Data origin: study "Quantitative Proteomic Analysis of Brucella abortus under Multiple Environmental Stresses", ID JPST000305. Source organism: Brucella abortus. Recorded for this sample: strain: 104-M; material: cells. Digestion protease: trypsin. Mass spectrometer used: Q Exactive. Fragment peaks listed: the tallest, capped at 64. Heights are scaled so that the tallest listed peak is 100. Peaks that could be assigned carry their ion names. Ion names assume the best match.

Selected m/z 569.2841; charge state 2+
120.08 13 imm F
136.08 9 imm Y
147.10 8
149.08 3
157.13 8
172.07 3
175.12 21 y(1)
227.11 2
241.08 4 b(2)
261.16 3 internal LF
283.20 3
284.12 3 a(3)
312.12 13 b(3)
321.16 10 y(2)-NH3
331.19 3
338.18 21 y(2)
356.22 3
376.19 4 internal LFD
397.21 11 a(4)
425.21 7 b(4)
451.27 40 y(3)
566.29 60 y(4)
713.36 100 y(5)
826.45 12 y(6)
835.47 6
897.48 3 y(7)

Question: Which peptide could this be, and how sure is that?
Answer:
- (-17.03)-QEALFDIYR: 99%

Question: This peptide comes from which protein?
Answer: DNA-directed RNA polymerase subunit beta (rpoB, Q57CP8), residues 370 to 378.

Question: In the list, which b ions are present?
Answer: b2, b3 and b4.

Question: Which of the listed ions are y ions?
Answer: y1, y2, y3, y4, y5, y6 and y7.

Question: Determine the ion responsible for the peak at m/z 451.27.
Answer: What appears at m/z 451.27 is y(3), namely the last 3 residues (IYR), charge 1+.